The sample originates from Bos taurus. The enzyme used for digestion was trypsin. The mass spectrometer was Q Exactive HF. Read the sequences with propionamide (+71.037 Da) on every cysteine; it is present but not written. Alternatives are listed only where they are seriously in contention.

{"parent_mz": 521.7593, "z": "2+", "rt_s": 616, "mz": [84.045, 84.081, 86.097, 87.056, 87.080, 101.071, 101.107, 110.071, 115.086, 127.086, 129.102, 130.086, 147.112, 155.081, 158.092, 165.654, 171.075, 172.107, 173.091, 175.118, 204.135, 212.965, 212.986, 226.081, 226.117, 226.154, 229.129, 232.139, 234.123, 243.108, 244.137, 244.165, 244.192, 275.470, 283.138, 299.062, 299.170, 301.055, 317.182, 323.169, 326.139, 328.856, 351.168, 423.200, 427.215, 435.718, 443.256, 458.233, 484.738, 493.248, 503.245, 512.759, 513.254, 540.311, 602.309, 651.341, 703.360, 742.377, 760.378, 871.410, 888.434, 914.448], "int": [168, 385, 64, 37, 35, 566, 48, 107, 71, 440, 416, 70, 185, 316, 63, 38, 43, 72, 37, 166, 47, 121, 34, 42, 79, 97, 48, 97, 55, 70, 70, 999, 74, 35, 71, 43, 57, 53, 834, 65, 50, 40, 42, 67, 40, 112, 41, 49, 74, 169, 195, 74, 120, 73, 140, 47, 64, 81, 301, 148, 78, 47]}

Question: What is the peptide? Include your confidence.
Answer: GPAGSAVCPGR
Chance of being right: 0.99
Other contenders: none in contention

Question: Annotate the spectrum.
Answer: a2 at 127.09 | b2 at 155.08 | y1-NH3 at 158.09 | y1 at 175.12 | b3 at 226.12 | y2 at 232.14 | b4 at 283.14 | b6-H2O at 423.20 | y9-H2O(2+) at 435.72 | y10-NH3(2+) at 484.74 | y10(2+) at 493.25 | y4 at 503.25 | precursor-H2O(2+) at 512.76 | y5 at 602.31 | y7-H2O at 742.38 | y7 at 760.38 | y9-NH3 at 871.41 | y9 at 888.43

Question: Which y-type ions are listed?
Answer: y1, y2, y4, y5, y7, y9 and y10.

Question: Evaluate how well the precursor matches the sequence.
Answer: m/z (calc) = 521.7586; error = +1.4 ppm.

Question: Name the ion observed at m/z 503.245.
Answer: m/z 503.245, ion y4, the last 4 residues (CPGR), charge 1+.

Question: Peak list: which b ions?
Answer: b2, b3 and b4.